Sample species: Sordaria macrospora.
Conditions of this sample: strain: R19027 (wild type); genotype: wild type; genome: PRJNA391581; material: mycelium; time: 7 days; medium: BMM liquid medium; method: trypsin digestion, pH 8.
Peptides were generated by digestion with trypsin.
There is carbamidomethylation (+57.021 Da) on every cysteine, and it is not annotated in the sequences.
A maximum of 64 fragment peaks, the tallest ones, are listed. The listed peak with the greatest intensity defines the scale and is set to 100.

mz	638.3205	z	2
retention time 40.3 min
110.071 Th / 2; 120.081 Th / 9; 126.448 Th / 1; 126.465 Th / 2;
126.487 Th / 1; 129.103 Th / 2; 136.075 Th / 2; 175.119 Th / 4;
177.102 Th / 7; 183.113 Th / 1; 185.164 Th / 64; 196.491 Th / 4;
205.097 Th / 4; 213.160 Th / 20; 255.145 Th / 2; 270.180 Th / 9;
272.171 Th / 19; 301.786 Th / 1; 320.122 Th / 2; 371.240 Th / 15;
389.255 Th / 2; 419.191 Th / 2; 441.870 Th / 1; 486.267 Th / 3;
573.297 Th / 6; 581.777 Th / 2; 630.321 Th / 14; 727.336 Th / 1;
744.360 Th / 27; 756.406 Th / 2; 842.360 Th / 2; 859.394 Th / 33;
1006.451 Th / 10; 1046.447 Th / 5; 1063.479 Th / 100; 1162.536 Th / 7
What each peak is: 120.08 (immonium F); 175.12 (y1+); 177.10 (int GF-CO); 185.16 (a2+); 205.10 (int GF); 213.16 (b2+); 255.15 (y2-NH3+); 270.18 (b3+); 272.17 (y2+); 320.12 (int GFD); 371.24 (y3+); 419.19 (int VGFD); 486.27 (y4+); 573.30 (y5+); 581.78 (y11++); 630.32 (y6+); 727.34 (y7-NH3+); 744.36 (y7+); 842.36 (y8-NH3+); 859.39 (y8+); 1006.45 (y9+); 1046.45 (y10-NH3+); 1063.48 (y10+); 1162.54 (y11+)
Peptide call: IVGFDNGSDVPR
Confidence: 99%
Not ruled out: none
PTMs: none
Calculated monoisotopic mass: 1274.6255 Da
Mass error: +0.7 ppm
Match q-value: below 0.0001
Protein's organism: Sordaria macrospora
Precursor neutral mass: 1274.626 Da
Cleavage: one end was not made by the enzyme